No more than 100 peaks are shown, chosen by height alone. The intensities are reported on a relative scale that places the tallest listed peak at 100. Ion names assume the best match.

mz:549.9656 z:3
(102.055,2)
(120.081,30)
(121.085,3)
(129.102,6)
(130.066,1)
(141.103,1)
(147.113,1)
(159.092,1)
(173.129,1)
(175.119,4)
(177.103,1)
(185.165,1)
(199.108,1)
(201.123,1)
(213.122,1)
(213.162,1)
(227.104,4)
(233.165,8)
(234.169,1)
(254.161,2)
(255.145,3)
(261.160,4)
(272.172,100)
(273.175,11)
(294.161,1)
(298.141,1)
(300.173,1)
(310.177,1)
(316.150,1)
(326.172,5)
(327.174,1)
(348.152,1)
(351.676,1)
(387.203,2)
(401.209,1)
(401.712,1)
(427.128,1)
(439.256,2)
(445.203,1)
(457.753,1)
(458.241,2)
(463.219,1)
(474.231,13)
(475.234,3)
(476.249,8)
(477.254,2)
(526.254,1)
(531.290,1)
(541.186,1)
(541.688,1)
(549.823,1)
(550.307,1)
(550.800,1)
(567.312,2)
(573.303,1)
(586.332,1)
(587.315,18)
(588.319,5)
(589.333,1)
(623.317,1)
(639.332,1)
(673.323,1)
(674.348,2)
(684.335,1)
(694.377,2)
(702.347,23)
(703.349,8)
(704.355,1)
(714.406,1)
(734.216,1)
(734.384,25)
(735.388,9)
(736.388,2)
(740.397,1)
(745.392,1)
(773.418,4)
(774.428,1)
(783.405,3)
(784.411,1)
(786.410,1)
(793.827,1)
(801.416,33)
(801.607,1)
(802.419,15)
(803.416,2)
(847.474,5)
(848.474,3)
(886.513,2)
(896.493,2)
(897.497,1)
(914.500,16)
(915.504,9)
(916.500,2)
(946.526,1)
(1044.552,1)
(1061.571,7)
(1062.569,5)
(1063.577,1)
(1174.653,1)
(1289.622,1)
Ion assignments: 175.12 = y1 | 272.17 = y2 | 387.20 = y3 | 474.23 = y4 | 587.32 = y5 | 294.16 = y5++ | 734.38 = y6 | 847.47 = y7 | 476.25 = b4 | 573.30 = b5 | 702.35 = b6 | 351.68 = b6++ | 801.42 = b7 | 401.21 = b7++ | 914.50 = b8 | 457.75 = b8++ | 1061.57 = b9 | 531.29 = b9++ | 1174.65 = b10 | 254.16 = y2-H2O | 255.15 = y2-NH3 | 458.24 = b4-H2O | 684.34 = b6-H2O | 783.41 = b7-H2O | 896.49 = b8-H2O | 674.35 = a6 | 773.42 = a7 | 173.13 = int. LS-CO | 199.11 = int. EP-CO | 201.12 = int. LS | 227.10 = int. EP | 233.17 = int. LF-CO | 261.16 = int. LF | 298.14 = int. AEP | 316.15 = int. LSD | 326.17 = int. PEV | 439.26 = int. PEVL | 463.22 = int. FLSD | 102.06 = E immonium | 120.08 = F immonium | 121.09 = F immonium M+1 | 234.17 = int. LF-CO M+1 | 273.18 = y2 M+1 | 327.17 = int. PEV M+1 | 401.71 = b7++ M+1 | 475.23 = y4 M+1 | 477.25 = b4 M+1 | 588.32 = y5 M+1 | 703.35 = b6 M+1 | 704.36 = b6 M+2 | 735.39 = y6 M+1 | 736.39 = y6 M+2 | 774.43 = a7 M+1 | 784.41 = b7-H2O M+1 | 802.42 = b7 M+1 | 803.42 = b7 M+2 | 848.47 = y7 M+1 | 897.50 = b8-H2O M+1 | 915.50 = b8 M+1 | 916.50 = b8 M+2 | 1062.57 = b9 M+1 | 1063.58 = b9 M+2
Possible identities:
#1 KFAEPEVLFLSDPR | 0.99
Mods: none | Chemical formula: C77H118N18O22 | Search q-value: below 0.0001

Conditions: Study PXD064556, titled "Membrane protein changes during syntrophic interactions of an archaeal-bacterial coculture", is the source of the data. Species listed for the study: Nitratidesulfovibrio vulgaris str. Hildenborough and Methanococcus maripaludis S2. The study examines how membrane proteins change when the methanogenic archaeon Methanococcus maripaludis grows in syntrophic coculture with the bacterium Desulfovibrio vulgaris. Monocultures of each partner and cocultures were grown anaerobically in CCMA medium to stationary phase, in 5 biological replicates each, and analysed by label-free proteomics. Recorded for this sample: treatment: monoculture; material: whole cells; medium: CCMA medium, anaerobic, 37 °C; time: stationary phase. The digesting enzyme was trypsin. MS instrument: Orbitrap Exploris 480 | fragmentation: HCD.